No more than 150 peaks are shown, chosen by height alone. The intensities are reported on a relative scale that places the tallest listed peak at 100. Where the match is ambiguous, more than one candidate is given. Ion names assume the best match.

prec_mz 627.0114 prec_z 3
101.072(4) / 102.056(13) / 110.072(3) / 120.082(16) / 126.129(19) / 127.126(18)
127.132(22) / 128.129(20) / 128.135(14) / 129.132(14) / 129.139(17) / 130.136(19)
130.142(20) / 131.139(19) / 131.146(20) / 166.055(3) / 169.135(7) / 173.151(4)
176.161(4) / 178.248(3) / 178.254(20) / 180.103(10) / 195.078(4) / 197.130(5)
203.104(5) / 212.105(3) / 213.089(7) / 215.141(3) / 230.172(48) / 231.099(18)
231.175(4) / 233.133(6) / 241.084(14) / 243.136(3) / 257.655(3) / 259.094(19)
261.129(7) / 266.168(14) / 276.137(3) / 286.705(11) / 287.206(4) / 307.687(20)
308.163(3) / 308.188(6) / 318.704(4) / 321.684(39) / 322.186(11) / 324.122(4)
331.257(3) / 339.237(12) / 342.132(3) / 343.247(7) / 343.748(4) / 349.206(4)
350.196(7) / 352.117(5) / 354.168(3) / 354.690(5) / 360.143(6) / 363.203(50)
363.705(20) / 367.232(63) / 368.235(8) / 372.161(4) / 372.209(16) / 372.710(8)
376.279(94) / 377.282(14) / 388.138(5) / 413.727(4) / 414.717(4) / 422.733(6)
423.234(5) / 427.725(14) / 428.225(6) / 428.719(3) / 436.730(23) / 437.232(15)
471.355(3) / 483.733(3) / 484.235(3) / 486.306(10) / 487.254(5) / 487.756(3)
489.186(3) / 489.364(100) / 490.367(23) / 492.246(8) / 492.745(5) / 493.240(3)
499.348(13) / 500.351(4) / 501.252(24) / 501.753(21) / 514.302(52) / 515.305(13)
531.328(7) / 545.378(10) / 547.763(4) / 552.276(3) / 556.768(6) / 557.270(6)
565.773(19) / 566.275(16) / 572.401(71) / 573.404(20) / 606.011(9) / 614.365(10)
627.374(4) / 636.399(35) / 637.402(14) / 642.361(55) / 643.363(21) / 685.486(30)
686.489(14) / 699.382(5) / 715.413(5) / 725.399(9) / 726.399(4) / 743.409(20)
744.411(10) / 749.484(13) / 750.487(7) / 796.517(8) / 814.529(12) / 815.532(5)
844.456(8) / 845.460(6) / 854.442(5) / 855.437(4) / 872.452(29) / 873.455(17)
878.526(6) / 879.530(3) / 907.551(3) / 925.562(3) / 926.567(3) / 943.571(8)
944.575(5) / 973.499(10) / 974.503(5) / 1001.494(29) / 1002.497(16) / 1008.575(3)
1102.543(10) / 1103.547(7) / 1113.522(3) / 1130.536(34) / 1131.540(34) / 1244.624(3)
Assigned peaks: 376.28 -> y1 +K[TMT6plex], 489.36 -> y2 +L, 636.40 -> y3 +M[Oxidation], 318.70 -> y3++, 749.48 -> y4 +L, 878.53 -> y5 +E, 367.23 -> b1 +[TMT6plex]-H, 514.30 -> b2 +F, 257.66 -> b2++, 642.36 -> b3 +Q, 321.68 -> b3++, 743.41 -> b4 +T, 372.21 -> b4++, 872.45 -> b5 +E, 436.73 -> b5++, 1001.49 -> b6 +E, 501.25 -> b6++, 1130.54 -> b7 +E, 565.77 -> b7++, 471.36 -> y2-H2O, 572.40 -> y3-CH4SO, 286.71 -> y3-CH4SO++, 685.49 -> y4-CH4SO, 814.53 -> y5-CH4SO, 943.57 -> y6-CH4SO, 725.40 -> b4-H2O, 363.20 -> b4-H2O++, 854.44 -> b5-H2O, 427.73 -> b5-H2O++, 492.25 -> b6-H2O++, 1113.52 -> b7-NH3, 556.77 -> b7-H2O++, 339.24 -> a1, 486.31 -> a2, 614.37 -> a3, 715.41 -> a4, 844.46 -> a5, 973.50 -> a6, 1102.54 -> a7, 203.10 -> internal TE-CO, 213.09 -> internal TE-H2O, 215.14 -> internal EL-CO, 231.10 -> internal TE, 233.13 -> internal LM[Oxidation]-CO, 241.08 -> internal EE-H2O, 243.14 -> internal EL, 259.09 -> internal EE, 261.13 -> internal LM[Oxidation], 276.14 -> internal FQ, 342.13 -> internal TEE-H2O, 360.14 -> internal TEE, 388.14 -> internal EEE, 489.19 -> internal TEEE, 101.07 -> imm Q, 102.06 -> imm E, 110.07 -> imm H, 120.08 -> imm F, 230.17 -> intact tag, 126.13 -> tag reporter, 127.13 -> tag reporter, 127.13 -> tag reporter, 128.13 -> tag reporter, 128.14 -> tag reporter, 129.13 -> tag reporter, 129.14 -> tag reporter, 130.14 -> tag reporter, 130.14 -> tag reporter, 131.14 -> tag reporter, 131.15 -> tag reporter, 231.18 -> intact tag 13C, 287.21 -> y3-CH4SO++ 13C, 322.19 -> b3++ 13C, 363.71 -> b4-H2O++ 13C, 368.24 -> b1 13C, 372.71 -> b4++ 13C, 377.28 -> y1 13C, 428.23 -> b5-H2O++ 13C, 437.23 -> b5++ 13C, 490.37 -> y2 13C, 492.75 -> b6-H2O++ 13C, 501.75 -> b6++ 13C, 515.31 -> b2 13C, 557.27 -> b7-H2O++ 13C, 566.28 -> b7++ 13C, 573.40 -> y3-CH4SO 13C, 637.40 -> y3 13C, 643.36 -> b3 13C, 686.49 -> y4-CH4SO 13C, 726.40 -> b4-H2O 13C, 744.41 -> b4 13C, 750.49 -> y4 13C, 815.53 -> y5-CH4SO 13C, 845.46 -> a5 13C, 873.46 -> b5 13C, 879.53 -> y5 13C, 944.58 -> y6-CH4SO 13C, 974.50 -> a6 13C, 1002.50 -> b6 13C, 1103.55 -> a7 13C, 1131.54 -> b7 13C
Matches:
- [TMT6plex]-HFQTEEELM[Oxidation]LK[TMT6plex], probability 99%
Mods: a TMT 6/10/11-plex tag on the N-terminus, oxidation on M9 and a TMT 6/10/11-plex tag on K11 | Elemental formula: C78[13C]8H137N17[15N]2O25S | Monoisotopic mass: 1877.9963 Da | Precursor error: +8.6 ppm | Backbone bonds with an ion: 10 of 10 | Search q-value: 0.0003 | Protein match: Hemerythrin-like metal-binding protein (Dhaf_0183, B8FZG8) | Position in protein: 59-69 | Protein's organism: Desulfitobacterium hafniense | Precursor neutral mass: 1878.012 Da | Peptide ends: one end was not made by the enzyme

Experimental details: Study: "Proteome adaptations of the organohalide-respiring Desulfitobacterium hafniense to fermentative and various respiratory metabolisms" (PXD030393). Sample species: Desulfitobacterium hafniense DCB-2. Desulfitobacterium hafniense strain DCB-2 was grown in six conditions (pyruvate fermentation and five respiratory combinations of electron donors: pyruvate, lactate, H2; and acceptors: fumarate, the organohalide 3-chloro-4-hydroxyphenylacetate) to identify proteins linked to each energy metabolism. Triplicate cultures (18 samples) were split over two TMT10plex sets with a pooled bridge channel, each set fractionated into 12 OFF-Gel fractions. Conditions of this sample: strain: DCB-2; material: cells; extract: OFF-Gel peptide fraction; fraction: 03. Protease: trypsin. Spectra were acquired by HCD fragmentation; the instrument was Orbitrap Fusion Lumos.